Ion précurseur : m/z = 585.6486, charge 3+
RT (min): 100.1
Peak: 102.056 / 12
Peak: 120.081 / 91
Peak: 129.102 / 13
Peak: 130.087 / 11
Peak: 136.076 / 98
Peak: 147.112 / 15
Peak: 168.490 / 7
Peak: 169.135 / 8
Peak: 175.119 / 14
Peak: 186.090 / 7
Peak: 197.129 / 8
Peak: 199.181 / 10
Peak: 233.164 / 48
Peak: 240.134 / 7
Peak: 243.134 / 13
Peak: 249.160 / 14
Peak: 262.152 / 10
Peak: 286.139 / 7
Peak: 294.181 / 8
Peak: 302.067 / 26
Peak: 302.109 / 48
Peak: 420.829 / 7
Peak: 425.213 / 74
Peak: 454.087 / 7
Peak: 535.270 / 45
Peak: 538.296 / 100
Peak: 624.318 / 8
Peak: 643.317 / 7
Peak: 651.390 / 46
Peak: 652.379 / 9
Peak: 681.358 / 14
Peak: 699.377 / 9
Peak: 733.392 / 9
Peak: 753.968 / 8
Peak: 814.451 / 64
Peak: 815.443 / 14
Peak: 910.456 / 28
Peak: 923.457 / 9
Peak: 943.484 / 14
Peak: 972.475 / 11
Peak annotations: {"y(1) +R": 175.119, "y(2) +S": 262.152, "y(3) +Y": 425.213, "y(4) +I": 538.296, "y(5) +L": 651.390, "y(6) +Y": 814.451, "y(7) +E": 943.484, "b(6)": 699.377, "b(2)-NH3": 240.134, "b(2)-H2O²⁺": 120.081, "b(6)-H2O": 681.358, "int(IE)": 243.134, "imm E": 102.056, "imm Y": 136.076}
Best hit: QKIEAEIEYLIYSR - 0.99
Modified residues: none; Calculated mass: 1753.9251 Da; Precursor mass error: -0.6 ppm; Bond coverage: 8 of 13; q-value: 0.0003; Measured neutral mass: 1753.924 Da

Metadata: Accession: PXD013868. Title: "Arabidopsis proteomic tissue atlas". Material from Arabidopsis thaliana was analysed. Recorded for this sample: strain: Columbia-0; genotype: wild type. Enzymatic digestion was performed using trypsin. Spectra were recorded on Q Exactive HF using HCD fragmentation.